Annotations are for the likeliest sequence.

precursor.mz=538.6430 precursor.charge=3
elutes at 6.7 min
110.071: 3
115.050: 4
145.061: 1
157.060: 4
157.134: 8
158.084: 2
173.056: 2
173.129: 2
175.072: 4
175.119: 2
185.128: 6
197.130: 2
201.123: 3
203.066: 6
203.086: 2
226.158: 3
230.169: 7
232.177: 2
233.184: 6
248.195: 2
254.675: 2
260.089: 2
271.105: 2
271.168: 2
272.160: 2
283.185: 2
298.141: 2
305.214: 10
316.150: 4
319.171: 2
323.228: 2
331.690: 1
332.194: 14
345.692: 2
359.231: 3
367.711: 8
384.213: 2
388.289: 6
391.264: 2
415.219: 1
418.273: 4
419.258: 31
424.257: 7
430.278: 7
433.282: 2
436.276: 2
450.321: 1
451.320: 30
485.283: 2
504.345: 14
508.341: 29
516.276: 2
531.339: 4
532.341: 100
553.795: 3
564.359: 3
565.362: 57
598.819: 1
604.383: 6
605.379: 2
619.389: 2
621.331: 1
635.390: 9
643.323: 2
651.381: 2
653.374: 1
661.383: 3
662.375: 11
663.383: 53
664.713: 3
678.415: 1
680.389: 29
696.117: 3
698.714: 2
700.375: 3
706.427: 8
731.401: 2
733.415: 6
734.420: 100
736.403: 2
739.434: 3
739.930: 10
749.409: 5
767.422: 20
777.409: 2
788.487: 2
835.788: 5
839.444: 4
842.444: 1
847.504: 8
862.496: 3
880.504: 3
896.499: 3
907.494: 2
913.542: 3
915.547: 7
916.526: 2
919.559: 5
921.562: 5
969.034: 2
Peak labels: 115.050 internal-GG, 145.061 internal-DG-CO, 157.134 internal-AL-CO, 173.056 internal-DG, 173.129 internal-LS-CO, 175.072 internal-SD-CO, 185.128 internal-AL, 201.123 internal-LS, 203.066 internal-SD, 203.086 internal-MA, 254.675 y2 2+, 260.089 internal-SDG, 272.160 internal-ALS, 283.185 y3 2+, 298.141 internal-LSD-H2O, 305.214 intact tag, 316.150 internal-LSD, 331.690 y4-H2O 2+, 384.213 y5 2+, 391.264 a1, 419.258 b1, 451.320 y1, 504.345 a2, 508.341 y2, 532.341 b2, 565.362 y3, 635.390 a3, 662.375 y4-H2O, 663.383 b3, 680.389 y4, 706.427 a4, 734.420 b4, 749.409 y5-H2O, 767.422 y5, 847.504 b5, 862.496 y6-H2O, 880.504 y6, 916.526 b6-H2O
Suggested sequence: (tmtpro)-NIMALSDGGK(tmtpro), almost certain, 99%
PTMs: a TMTpro tag on the N-terminus and a TMTpro tag on K10; Formula: C57[13C]14H122N14[15N]4O21S; Calculated mass: 1612.9104 Da; Precursor error: -2.0 ppm; Bond coverage: 9 of 9; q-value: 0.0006; Observed mass: 1612.907 Da

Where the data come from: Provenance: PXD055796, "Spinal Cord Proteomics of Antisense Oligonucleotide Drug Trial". The biological material was derived from Homo sapiens. Recorded for this sample: run type: fraction series; material: spinal cord tissue; extract: high-pH reversed-phase peptide fraction; fraction: 06. Enzyme: trypsin. The peptide ions were fragmented by HCD; the mass spectrometer was Orbitrap Astral.